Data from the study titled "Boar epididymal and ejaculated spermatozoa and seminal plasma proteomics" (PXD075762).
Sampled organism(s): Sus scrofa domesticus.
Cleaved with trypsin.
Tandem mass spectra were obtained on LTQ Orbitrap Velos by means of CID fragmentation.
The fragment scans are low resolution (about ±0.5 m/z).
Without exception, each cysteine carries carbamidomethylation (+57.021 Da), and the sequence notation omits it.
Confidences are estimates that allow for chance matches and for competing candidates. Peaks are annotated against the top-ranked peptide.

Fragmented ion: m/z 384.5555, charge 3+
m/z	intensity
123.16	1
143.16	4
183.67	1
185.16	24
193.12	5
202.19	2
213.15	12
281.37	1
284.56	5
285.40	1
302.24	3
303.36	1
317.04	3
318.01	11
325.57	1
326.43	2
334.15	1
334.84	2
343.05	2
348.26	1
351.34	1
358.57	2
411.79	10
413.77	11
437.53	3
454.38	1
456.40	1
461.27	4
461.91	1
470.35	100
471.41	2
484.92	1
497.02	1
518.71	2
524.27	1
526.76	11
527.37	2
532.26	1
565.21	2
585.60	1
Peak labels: y8^2 = 413.77, y10^2 = 526.76, b2 = 213.15, y9-H2O^2 = 461.27, a2 = 185.16, b5 or y9^2 = 470.35
Likeliest peptide: VILGSKAAQQH, 95%
Modifications: none | Chemical formula: C50H86N16O15 | Calculated mass: 1150.6459 Da | Error: -1.0 ppm | Share of listed intensity explained: 67% | Bonds covered: 3 of 10 | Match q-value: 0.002 | Neutral mass: 1150.645 Da | Peptide ends: one end was not made by the enzyme